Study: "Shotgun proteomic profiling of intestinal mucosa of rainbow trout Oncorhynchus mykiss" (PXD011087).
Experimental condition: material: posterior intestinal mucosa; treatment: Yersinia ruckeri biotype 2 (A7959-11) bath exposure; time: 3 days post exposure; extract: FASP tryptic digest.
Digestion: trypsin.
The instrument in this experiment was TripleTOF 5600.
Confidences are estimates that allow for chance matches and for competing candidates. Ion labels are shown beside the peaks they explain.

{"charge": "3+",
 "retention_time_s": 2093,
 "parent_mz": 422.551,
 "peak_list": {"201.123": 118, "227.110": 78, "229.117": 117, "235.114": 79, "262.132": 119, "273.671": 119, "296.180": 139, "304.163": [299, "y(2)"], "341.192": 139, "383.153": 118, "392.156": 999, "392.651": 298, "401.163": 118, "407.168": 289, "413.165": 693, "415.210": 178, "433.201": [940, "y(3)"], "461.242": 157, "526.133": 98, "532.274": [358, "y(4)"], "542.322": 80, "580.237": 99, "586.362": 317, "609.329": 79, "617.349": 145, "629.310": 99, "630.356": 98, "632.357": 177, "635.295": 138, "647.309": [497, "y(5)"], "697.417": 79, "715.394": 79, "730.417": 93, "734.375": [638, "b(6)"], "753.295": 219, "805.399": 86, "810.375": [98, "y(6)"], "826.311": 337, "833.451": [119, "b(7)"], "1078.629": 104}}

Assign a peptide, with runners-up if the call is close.
VKDLYDVEER
Conf.: high, 99%

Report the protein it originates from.
Myosin light chain kinase, smooth muscle (A0A8C7U6D2), residues 1415 to 1424; number of other genes with the same peptide: 8.

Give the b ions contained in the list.
b6 and b7.

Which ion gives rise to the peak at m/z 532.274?
At m/z 532.274 the ion is y(4), which denotes the last 4 residues (VEER), charge 1+.

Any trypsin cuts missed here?
n = 1; after K2.